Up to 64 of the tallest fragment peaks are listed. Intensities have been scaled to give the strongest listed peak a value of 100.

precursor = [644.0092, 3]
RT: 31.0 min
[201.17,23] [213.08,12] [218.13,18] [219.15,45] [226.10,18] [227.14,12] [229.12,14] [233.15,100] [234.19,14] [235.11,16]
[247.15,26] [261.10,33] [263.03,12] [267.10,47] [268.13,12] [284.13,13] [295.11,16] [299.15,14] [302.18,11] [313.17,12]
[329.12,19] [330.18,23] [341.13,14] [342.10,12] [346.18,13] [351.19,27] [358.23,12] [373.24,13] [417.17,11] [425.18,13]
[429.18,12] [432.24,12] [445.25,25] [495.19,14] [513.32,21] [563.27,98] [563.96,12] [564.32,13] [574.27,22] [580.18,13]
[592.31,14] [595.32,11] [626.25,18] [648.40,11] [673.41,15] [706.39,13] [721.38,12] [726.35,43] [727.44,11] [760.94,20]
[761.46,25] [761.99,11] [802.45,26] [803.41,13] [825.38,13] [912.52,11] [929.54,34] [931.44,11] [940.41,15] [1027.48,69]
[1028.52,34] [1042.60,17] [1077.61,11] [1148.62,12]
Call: FFDPKFAFKEVEVQAK
Confidence: 0.99
Could also be: n/a
Molecular formula: C94H136N20O24; Calculated monoisotopic mass: 1929.0036 Da; Bonds covered: 11 of 15; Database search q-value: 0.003; Organism: Homo sapiens; Residues the ladder does not order: P4-K5, F8-K9, A15-K16
What each peak is:
- a2, 267.10
- y7, 802.45
- y4, 445.25
- y5, 574.27
- y13^2+, 760.94
- y3-NH3, 329.12
- y2, 218.13
- b2, 295.11
- y6, 673.41
- y7 13C, 803.41
- y3, 346.18
- y10, 1148.62
- y9, 1077.61
- y11^2+, 648.40

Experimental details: The sample was prepared from Homo sapiens. Streptavidin-agarose affinity purification of biotinylated proteins from one 15 cm dish; on-bead tryptic digestion; LC-MS/MS on LTQ Orbitrap with 45 or 60 min gradients; MaxQuant analysis. The peptides come from proteins digested with trypsin. These are HCD spectra acquired on LTQ Orbitrap. Fragments were measured at unit resolution, so match them within 0.5 m/z.